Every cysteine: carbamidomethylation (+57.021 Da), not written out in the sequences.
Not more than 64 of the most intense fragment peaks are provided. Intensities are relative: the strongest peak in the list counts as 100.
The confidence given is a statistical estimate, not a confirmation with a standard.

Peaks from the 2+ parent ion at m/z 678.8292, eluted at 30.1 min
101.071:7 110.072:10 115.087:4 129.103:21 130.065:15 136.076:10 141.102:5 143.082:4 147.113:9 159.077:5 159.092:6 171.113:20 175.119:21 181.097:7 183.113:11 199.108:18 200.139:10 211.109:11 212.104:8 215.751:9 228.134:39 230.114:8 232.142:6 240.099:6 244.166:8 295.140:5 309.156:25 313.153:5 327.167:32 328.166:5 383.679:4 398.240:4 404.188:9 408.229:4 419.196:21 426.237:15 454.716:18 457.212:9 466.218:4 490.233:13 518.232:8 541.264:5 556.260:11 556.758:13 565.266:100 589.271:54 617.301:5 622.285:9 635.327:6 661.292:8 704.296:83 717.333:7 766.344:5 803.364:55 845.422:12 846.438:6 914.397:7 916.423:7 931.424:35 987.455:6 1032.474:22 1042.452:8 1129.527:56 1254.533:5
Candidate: INPTQVN[+0.9840]GQGGDR
Estimated confidence: 0.99
Calculated mass: 1355.6430 Da
Organism: Ectocarpus siliculosus
Matched peaks: {"101.071": "imm(Q)", "171.113": "PT-CO internal", "175.119": "y1", "181.097": "PT-H2O internal", "199.108": "PT internal", "200.139": "a2", "211.109": "b2-NH3", "212.104": "NP internal", "228.134": "b2", "230.114": "TQ internal", "295.140": "y6^2", "309.156": "PTQ-H2O internal", "313.153": "NPT internal", "327.167": "PTQ internal", "398.240": "a4", "404.188": "y4", "408.229": "b4-H2O", "426.237": "b4", "457.212": "y9-H2O^2", "466.218": "y9^2", "541.264": "PTQVN[+0.9840] internal", "556.260": "y11-H2O^2", "556.758": "y11-NH3^2", "565.266": "y11^2", "589.271": "y6", "622.285": "y12^2", "704.296": "y7", "803.364": "y8", "914.397": "y9-NH3", "931.424": "y9", "1032.474": "y10", "1129.527": "y11"}

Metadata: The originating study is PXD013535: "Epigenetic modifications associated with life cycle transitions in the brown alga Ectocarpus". Origin (species): Ectocarpus siliculosus. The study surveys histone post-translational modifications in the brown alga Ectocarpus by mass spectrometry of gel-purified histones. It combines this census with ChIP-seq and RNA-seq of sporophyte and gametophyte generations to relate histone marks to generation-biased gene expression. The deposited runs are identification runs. Experimental condition: strain: Ec32; material: histones from isolated nuclei; extract: acid-extracted histones, SDS-PAGE gel band, protease digest. The proteins were cleaved with trypsin. These are HCD spectra acquired on Q Exactive HF-X.